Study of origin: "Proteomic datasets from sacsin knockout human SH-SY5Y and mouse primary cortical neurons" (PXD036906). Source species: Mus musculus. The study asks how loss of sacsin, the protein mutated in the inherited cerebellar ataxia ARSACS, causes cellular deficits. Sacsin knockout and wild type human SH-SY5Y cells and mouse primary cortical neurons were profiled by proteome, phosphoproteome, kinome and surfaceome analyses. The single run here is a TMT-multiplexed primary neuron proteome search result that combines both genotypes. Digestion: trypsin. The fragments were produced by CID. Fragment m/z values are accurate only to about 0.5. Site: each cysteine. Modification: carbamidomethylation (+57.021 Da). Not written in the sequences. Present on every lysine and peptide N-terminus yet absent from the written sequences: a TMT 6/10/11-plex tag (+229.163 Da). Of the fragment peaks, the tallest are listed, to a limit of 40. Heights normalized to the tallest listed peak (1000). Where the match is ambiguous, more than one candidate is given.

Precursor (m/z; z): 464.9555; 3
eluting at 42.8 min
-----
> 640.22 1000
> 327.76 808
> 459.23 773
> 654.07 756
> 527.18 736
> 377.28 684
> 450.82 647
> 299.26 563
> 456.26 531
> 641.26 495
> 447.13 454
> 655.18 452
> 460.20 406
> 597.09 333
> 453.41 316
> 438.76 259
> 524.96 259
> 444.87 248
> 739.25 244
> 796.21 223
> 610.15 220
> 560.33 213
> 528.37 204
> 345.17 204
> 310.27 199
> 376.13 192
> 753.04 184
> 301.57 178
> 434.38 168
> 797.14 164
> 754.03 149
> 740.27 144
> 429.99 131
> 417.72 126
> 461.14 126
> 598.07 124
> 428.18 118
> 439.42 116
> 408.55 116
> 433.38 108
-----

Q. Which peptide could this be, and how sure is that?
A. {"VVVLVGHDAVR": "near certain, 99%"}

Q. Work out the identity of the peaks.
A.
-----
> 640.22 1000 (b4)
> 327.76 808 (y6++)
> 459.23 773 (?)
> 654.07 756 (y6)
> 527.18 736 (b3)
> 377.28 684 (y7++)
> 450.82 647 (?)
> 299.26 563 (y5++)
> 456.26 531 (?)
> 641.26 495 (b4 isotope)
> 447.13 454 (?)
> 655.18 452 (?)
> 460.20 406 (?)
> 597.09 333 (y5)
> 453.41 316 (?)
> 438.76 259 (?)
> 524.96 259 (b8++)
> 444.87 248 (?)
> 739.25 244 (b5)
> 796.21 223 (b6)
> 610.15 220 (b10++)
> 560.33 213 (b9++)
> 528.37 204 (b3 isotope)
> 345.17 204 (y3)
> 310.27 199 (?)
> 376.13 192 (?)
> 753.04 184 (y7)
> 301.57 178 (?)
> 434.38 168 (?)
> 797.14 164 (?)
> 754.03 149 (?)
> 740.27 144 (b5 isotope)
> 429.99 131 (?)
> 417.72 126 (?)
> 461.14 126 (?)
> 598.07 124 (y5 isotope)
> 428.18 118 (b2)
> 439.42 116 (?)
> 408.55 116 (?)
> 433.38 108 (?)
-----

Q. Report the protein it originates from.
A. Cytochrome P450 2S1 (Cyp2s1, Q9DBX6), residues 79 to 89.

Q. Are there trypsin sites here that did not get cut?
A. It has none.

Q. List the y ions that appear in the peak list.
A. y3, y5, y6 and y7.